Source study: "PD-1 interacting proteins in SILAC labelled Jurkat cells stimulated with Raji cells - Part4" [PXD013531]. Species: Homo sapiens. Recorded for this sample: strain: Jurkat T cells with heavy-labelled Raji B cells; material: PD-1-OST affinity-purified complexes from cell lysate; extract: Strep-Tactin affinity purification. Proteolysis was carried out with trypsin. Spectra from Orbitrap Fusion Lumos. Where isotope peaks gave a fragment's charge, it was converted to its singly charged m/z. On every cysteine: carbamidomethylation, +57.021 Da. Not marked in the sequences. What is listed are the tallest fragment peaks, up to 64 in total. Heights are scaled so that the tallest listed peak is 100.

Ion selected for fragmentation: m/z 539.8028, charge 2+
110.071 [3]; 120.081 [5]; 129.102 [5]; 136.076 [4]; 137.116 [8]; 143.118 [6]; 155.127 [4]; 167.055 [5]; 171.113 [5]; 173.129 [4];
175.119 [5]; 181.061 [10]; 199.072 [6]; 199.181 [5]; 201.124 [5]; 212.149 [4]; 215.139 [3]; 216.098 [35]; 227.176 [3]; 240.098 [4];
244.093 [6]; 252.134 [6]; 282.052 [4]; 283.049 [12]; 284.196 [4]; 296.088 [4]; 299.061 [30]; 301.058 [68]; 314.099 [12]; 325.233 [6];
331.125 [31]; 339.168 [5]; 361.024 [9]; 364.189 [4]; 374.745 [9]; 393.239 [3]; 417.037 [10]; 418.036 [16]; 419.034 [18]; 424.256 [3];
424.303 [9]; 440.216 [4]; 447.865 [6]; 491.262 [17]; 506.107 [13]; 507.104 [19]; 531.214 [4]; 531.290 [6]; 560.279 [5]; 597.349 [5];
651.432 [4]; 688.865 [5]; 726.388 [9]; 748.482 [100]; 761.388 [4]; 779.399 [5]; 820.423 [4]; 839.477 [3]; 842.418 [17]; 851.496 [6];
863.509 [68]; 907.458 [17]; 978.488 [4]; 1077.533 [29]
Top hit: SQDPGAVVLGK[Label:13C(6)15N(2)]
Conf.: 0.99
Error: +0.1 ppm | Cleavages seen: 7 of 10 | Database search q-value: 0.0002 | Protein: Phospholipid-transporting ATPase IA (ATP8A1, Q9Y2Q0) | Location: 1091-1101 | Organism: Homo sapiens | Neutral mass: 1077.591 Da | Residues whose order the peaks leave open: S1-Q2, G5-V7
Peak annotations:
110.071 [3] "n/a"; 120.081 [5] "n/a"; 129.102 [5] "n/a"; 136.076 [4] "n/a"; 137.116 [8] "y1-H2O"; 143.118 [6] "int AV-CO"; 155.127 [4] "y1"; 167.055 [5] "n/a"; 171.113 [5] "int AV"; 173.129 [4] "n/a";
175.119 [5] "n/a"; 181.061 [10] "n/a"; 199.072 [6] "b2-NH3"; 199.181 [5] "n/a"; 201.124 [5] "n/a"; 212.149 [4] "y2"; 215.139 [3] "n/a"; 216.098 [35] "b2"; 227.176 [3] "n/a"; 240.098 [4] "n/a";
244.093 [6] "int QD"; 252.134 [6] "n/a"; 282.052 [4] "n/a"; 283.049 [12] "n/a"; 284.196 [4] "n/a"; 296.088 [4] "n/a"; 299.061 [30] "n/a"; 301.058 [68] "n/a"; 314.099 [12] "b3-NH3"; 325.233 [6] "y3";
331.125 [31] "b3"; 339.168 [5] "n/a"; 361.024 [9] "n/a"; 364.189 [4] "n/a"; 374.745 [9] "y8²⁺"; 393.239 [3] "n/a"; 417.037 [10] "n/a"; 418.036 [16] "n/a"; 419.034 [18] "n/a"; 424.256 [3] "int PGAVV";
424.303 [9] "y4"; 440.216 [4] "n/a"; 447.865 [6] "n/a"; 491.262 [17] "n/a"; 506.107 [13] "n/a"; 507.104 [19] "n/a"; 531.214 [4] "n/a"; 531.290 [6] "p-NH3²⁺"; 560.279 [5] "n/a"; 597.349 [5] "n/a";
651.432 [4] "y7"; 688.865 [5] "n/a"; 726.388 [9] "n/a"; 748.482 [100] "y8"; 761.388 [4] "n/a"; 779.399 [5] "n/a"; 820.423 [4] "n/a"; 839.477 [3] "n/a"; 842.418 [17] "n/a"; 851.496 [6] "n/a";
863.509 [68] "y9"; 907.458 [17] "b10-NH3"; 978.488 [4] "n/a"; 1077.533 [29] "n/a"